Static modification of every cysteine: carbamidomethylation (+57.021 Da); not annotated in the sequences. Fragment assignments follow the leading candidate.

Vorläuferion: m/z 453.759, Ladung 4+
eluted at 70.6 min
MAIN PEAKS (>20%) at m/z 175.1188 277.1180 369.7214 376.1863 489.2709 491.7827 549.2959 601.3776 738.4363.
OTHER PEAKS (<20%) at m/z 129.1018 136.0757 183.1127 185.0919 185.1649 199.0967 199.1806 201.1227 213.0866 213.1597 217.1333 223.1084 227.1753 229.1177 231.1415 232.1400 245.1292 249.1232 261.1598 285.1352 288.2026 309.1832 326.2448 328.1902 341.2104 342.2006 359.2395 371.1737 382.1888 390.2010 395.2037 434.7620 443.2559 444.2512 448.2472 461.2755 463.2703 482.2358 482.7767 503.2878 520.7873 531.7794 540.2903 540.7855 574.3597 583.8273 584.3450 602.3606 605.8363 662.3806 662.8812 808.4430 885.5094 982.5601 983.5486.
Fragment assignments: 491.7827 [y7(2+)] | 277.1180 [b2] | 376.1863 [b3] | 549.2959 [y8(2+)] | 369.7214 [y5(2+)] | 738.4363 [y5] | 601.3776 [y4] | 489.2709 [b4] | 175.1188 [y1] | 249.1232 [a2] | 359.2395 [y3] | 443.2559 [y6(2+)] | 217.1333 [internal PF-CO] | 461.2755 [a4] | 885.5094 [y6] | 229.1177 [internal EV] | 605.8363 [y9(2+)] | 328.1902 [y7(3+)] | 185.1649 [internal VI-CO] | 199.1806 [internal IL-CO] | 227.1753 [internal IL] | 342.2006 [internal EVI] | 201.1227 [internal EV-CO] | 982.5601 [y7] | 213.1597 [internal VI] | 185.0919 [internal DP-CO] | 213.0866 [internal DP] | 382.1888 [internal PFH] | 288.2026 [y2] | 540.2903 [y8-H2O(2+)] | 245.1292 [internal PF] | 584.3450 [b5-H2O] | 662.3806 [y10(2+)] | 285.1352 [internal FH] | 808.4430 [internal PFHK(gg)AI] | 326.2448 [internal VIL] | 540.7855 [y8-NH3(2+)]
Potential peptides:
1. FEVILIDPFHK(gg)AIR, confident
Calculated mass: 1811.0094 Da
Share of listed intensity explained: 83%
Backbone bonds with an ion: 12 of 13
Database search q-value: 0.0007
Source protein: Large ribosomal subunit protein eL15 (Rpl15, Q9CZM2)
Termini: one end was not made by the enzyme

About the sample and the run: Taxonomy: Mus musculus. Sample details: material: macrophages; treatment: vehicle (PBS); extract: K-ε-GG ubiquitin remnant peptide enrichment. The protease here was trypsin. Tandem mass spectra were obtained on Q Exactive by means of HCD fragmentation.